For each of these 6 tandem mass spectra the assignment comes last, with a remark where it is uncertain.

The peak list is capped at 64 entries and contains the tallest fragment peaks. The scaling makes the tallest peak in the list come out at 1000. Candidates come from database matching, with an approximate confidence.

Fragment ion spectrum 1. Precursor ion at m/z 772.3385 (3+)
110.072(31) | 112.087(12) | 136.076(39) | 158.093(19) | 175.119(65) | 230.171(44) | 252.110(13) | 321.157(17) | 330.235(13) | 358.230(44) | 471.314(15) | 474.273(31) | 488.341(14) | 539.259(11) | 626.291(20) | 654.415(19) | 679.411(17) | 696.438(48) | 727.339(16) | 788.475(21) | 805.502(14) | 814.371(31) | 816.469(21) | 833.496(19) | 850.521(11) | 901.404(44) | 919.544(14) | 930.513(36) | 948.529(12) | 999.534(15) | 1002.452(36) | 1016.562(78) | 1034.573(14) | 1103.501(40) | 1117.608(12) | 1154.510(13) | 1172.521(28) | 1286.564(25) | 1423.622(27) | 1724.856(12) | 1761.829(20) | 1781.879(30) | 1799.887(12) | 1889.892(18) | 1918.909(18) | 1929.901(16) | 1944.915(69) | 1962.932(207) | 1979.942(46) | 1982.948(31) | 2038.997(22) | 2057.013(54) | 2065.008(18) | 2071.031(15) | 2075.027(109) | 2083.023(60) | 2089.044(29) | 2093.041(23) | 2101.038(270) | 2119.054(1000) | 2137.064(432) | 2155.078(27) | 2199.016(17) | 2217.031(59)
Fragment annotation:
110.072 imm H
112.087 imm R-NH3
136.076 imm Y
158.093 y1-NH3
175.119 y1
230.171 whole tag
321.157 y2-NH3
330.235 a1
358.230 b1
471.314 b2
474.273 b6-H3PO4++
539.259 y5
626.291 y6
696.438 b4-H3PO4
727.339 y7
814.371 y8
833.496 b5-H3PO4
901.404 y9
1002.452 y10
1103.501 y11
1172.521 y12-H3PO4
1286.564 y13-H3PO4
1423.622 y14-H3PO4
Putative peptide: (tmt)-QIS(ph)RHNS(ph)TTSSTSSGGYR (fair, 65%); (tmt)-QIS(ph)RHNST(ph)TSSTSSGGYR (speculative, 30%)
The peaks do not settle the modification site.

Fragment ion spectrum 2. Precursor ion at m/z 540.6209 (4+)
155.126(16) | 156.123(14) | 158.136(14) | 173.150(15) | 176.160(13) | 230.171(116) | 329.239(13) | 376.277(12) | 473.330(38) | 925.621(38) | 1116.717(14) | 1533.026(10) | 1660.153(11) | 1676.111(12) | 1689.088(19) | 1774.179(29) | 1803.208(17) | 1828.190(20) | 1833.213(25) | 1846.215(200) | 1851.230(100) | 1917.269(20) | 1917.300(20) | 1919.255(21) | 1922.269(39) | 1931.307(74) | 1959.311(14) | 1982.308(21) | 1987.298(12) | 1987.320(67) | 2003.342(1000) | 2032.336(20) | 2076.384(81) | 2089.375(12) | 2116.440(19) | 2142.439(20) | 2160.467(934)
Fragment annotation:
230.171 whole tag
329.239 b1
376.277 y1
473.330 y2
1116.717 y7
Putative peptide: (tmt)-VK(tmt)K(tmt)AGGTK(tmt)PK(tmt) (good, 90%)
Intensity explained: 6%; Cleavages seen: 4 of 9

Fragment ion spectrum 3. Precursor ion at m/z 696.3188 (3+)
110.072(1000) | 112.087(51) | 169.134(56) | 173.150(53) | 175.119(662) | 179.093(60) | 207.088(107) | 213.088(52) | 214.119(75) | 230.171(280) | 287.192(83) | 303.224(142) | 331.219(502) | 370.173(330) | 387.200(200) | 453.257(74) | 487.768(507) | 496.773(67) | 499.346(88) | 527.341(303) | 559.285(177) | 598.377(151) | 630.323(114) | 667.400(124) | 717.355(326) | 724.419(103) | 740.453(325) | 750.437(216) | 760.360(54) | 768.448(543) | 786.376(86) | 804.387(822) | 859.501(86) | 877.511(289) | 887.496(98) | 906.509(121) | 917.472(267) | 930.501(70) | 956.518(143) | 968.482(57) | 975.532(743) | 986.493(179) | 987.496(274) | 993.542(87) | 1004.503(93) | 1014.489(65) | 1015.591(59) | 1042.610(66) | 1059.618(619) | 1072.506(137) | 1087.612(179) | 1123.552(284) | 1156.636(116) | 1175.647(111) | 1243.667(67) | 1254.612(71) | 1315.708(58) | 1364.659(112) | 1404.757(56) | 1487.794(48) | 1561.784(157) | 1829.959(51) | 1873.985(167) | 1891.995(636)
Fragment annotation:
110.072 imm H
112.087 imm R-NH3
175.119 y1
213.088 PD internal
230.171 whole tag
303.224 a1
331.219 b1
370.173 y3-NH3
387.200 y3
453.257 b7-H3PO4++
499.346 a3
527.341 b3
559.285 y5
598.377 b4
630.323 y6
667.400 b5-H3PO4
717.355 y7
768.448 b6-H3PO4
786.376 y8-H2O
804.387 y8
917.472 y9
986.493 y10-H3PO4
1072.506 b8-H3PO4
1123.552 y11-H3PO4
Putative peptide: (tmt)-TPVAS(ph)THS(ph)ISSAATPDR (good, 85%); (tmt)-TPVAST(ph)HS(ph)ISSAATPDR (speculative, 10%)
The peaks do not settle the modification site.
Intensity explained: 52%; Cleavages seen: 10 of 16

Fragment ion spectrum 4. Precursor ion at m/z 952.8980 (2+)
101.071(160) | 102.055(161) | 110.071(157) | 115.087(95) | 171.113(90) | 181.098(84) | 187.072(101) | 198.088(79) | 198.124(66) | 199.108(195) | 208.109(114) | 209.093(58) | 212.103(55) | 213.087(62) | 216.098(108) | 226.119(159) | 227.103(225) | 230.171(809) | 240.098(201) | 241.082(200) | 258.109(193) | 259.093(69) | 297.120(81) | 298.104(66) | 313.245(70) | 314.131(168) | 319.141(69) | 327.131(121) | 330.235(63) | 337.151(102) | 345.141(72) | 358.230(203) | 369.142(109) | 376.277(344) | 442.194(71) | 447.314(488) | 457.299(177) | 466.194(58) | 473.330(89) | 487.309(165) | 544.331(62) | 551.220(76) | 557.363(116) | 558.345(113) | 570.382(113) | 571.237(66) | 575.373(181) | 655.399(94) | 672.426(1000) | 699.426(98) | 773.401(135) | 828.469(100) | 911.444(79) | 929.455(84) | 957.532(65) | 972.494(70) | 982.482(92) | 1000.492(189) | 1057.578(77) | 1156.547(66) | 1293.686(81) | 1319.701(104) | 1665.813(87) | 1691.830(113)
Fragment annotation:
101.071 imm Q
102.055 imm E
110.071 imm H
216.098 y2-H3PO4
230.171 whole tag
330.235 a1
345.141 y3-H3PO4
358.230 b1
457.299 b2
570.382 b3
699.426 b4
828.469 b5
1057.578 b7
Putative peptide: (tmt)-QVIEEQTT(ph)SHES(ph)Q (tentative, 45%); (tmt)-QVIEEQTTS(ph)HES(ph)Q (tentative, 40%)
The peaks do not settle the modification site.

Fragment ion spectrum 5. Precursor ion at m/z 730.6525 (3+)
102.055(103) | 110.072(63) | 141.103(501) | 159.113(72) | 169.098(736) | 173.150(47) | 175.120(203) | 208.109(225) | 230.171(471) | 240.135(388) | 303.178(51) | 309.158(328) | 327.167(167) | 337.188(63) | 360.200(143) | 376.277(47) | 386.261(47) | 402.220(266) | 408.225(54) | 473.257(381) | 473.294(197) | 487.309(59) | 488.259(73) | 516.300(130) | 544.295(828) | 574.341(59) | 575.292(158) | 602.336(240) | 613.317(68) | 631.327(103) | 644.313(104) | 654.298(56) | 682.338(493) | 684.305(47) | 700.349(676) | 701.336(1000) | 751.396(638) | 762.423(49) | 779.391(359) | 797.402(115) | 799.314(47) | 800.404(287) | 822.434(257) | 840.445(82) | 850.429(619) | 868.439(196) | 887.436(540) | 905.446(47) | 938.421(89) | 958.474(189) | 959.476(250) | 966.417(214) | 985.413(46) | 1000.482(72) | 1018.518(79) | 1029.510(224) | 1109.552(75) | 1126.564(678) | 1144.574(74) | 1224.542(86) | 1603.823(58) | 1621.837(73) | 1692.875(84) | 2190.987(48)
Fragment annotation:
141.103 PA-CO internal
169.098 PA internal
175.120 y1
230.171 whole tag
240.135 APA internal
303.178 y3
327.167 PAAS internal
337.188 PAPA internal
360.200 y4
402.220 b2
408.225 PAPAA internal
473.257 b3
488.259 y5
516.300 a4
544.295 b4
575.292 y6
613.317 b5-H2O
631.327 b5
644.313 y7-H3PO4
700.349 b6-H3PO4
701.336 y8-H3PO4
797.402 b7-H3PO4
799.314 y8
800.404 y9-H3PO4
868.439 b8-H3PO4
887.436 y10-H3PO4
938.421 a8
958.474 y11-H3PO4
966.417 b8
985.413 y10
1029.510 y12-H3PO4
1126.564 y13-H3PO4
1224.542 y13
Putative peptide: (tmt)-GDAASS(ph)PAPAASVGS(ph)SQGGAR (good, 95%)
Intensity explained: 65%; Cleavages seen: 12 of 20

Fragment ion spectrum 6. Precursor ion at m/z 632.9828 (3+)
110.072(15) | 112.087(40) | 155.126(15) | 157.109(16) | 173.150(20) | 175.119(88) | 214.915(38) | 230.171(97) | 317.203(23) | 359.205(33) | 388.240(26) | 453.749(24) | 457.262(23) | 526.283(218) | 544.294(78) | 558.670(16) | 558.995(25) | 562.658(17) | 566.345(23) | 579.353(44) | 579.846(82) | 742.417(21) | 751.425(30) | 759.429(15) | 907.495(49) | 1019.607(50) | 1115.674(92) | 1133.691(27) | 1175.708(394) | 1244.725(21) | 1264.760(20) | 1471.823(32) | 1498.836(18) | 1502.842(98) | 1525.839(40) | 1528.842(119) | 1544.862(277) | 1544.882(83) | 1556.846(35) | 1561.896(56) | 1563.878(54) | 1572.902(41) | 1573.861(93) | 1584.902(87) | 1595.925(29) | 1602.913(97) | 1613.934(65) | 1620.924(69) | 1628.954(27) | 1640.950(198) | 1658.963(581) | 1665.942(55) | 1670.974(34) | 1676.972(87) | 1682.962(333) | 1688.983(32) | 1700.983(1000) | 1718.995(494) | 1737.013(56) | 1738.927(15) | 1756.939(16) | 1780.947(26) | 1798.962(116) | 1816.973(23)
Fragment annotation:
112.087 imm R-NH3
157.109 y1-H2O
175.119 y1
230.171 whole tag
317.203 b1
388.240 b2
457.262 b3-H3PO4
544.294 b4-H3PO4
579.353 y8-H3PO4++
1244.725 y9-H3PO4
Putative peptide: (tmt)-SAS(ph)SPRT(ph)K(tmt)TTSR (speculative, 15%); (tmt)-SAS(ph)SPRTK(tmt)TTS(ph)R (speculative, 15%); (tmt)-SAS(ph)SPRTK(tmt)T(ph)TSR (speculative, 10%); (tmt)-SAS(ph)SPRTK(tmt)TT(ph)SR (speculative, 10%)
The peaks do not settle the modification site.

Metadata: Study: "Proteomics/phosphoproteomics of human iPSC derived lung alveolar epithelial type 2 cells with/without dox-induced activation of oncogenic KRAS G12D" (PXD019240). The sample derives from Homo sapiens. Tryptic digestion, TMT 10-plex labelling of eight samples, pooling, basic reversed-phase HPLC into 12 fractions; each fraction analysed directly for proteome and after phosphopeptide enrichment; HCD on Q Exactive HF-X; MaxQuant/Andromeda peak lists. Proteins were subjected to digestion with trypsin. The measurements were made on Q Exactive HF-X. Fragment peaks have been charge-reduced to 1+ wherever their charge could be determined.